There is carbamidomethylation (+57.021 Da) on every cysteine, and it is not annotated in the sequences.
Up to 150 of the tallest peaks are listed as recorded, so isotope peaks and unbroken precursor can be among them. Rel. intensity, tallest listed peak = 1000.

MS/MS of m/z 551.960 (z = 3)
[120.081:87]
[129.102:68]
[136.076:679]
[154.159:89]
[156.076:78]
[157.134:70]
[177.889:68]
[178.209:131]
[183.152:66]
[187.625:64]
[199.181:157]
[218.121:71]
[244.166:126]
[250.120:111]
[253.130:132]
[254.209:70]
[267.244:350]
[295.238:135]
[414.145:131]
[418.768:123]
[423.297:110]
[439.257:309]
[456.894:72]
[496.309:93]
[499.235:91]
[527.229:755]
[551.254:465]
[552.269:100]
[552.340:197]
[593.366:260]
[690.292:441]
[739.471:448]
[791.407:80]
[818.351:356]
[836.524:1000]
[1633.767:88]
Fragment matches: y2 +PK at 244.166 | y7 at 739.471 | y8 +P at 836.524 | y8++ at 418.768 | b3 +HEM(+15.99) at 414.145 | b4 +I at 527.229 | b5 +Y at 690.292 | b6 +Q at 818.351 | y1-H2O at 129.102 | a4 at 499.235 | int PPALLT at 593.366 | imm. Y at 136.076
Best hit: HEM(+15.99)IYQPPALLTPK
Reliability: 90%
Modified residues: oxidation on M3
Calculated mass: 1652.8596 Da
Intensity explained: 58%
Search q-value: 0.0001
Protein: Epoxide hydrolase (LOC113501469, A0A7E5WDC0)
Measured neutral mass: 1652.858 Da
Residues the ladder does not order: H1-M3, P8-T12, P13-K14

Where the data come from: Species in the dataset: Spodoptera frugiperda and Trichoplusia ni. Sample details: strain: High Five; material: cells; extract: tryptic peptides, high pH reversed-phase prefractionated; method: MaxQuant Andromeda peak list, HCD FTMS. The proteins were cleaved with trypsin. Charge deconvolution was applied to those fragments whose charge was readable.